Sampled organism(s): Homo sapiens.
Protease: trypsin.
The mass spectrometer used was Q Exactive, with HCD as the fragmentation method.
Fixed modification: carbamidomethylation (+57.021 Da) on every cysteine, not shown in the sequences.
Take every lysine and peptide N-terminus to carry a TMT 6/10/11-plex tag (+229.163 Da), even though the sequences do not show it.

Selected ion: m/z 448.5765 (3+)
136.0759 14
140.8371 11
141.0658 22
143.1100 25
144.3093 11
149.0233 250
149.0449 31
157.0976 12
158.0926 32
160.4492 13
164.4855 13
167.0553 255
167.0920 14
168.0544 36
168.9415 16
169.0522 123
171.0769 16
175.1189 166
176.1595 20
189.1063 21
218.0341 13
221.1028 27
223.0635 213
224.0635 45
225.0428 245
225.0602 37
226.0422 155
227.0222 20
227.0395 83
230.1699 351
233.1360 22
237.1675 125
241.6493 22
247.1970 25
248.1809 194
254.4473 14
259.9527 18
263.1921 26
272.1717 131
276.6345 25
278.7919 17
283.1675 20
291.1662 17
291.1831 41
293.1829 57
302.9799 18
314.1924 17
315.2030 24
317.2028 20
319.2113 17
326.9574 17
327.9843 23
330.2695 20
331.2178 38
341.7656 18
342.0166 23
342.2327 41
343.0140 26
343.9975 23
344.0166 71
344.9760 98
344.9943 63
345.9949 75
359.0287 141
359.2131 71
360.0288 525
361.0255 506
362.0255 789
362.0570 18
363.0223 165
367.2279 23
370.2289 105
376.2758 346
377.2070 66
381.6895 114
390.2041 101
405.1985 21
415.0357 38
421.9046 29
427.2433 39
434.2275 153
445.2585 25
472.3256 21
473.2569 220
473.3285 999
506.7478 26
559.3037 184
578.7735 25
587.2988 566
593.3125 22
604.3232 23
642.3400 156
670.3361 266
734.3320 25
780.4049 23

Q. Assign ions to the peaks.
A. [(376.2758, "y1+ +K"), (473.3285, "y2+ +P"), (237.1675, "y2++"), (359.2131, "b1+ +E"), (473.2569, "b2+ +N"), (587.2988, "b3+ +N"), (734.3320, "b4+ +M[+15.9949]"), (670.3361, "b4-CH4SO+"), (331.2178, "a1+"), (445.2585, "a2+"), (559.3037, "a3+"), (427.2433, "prec-CH4SO+++"), (230.1699, "whole tag")]

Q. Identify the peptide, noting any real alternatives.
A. ENNM[+15.9949]HPK
Confidence: probable, 95%

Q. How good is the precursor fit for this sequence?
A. Against the calculated m/z of 448.5762, the error is +0.6 ppm.

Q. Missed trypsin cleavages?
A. Count: 0.

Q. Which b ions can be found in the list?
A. b1, b2, b3 and b4.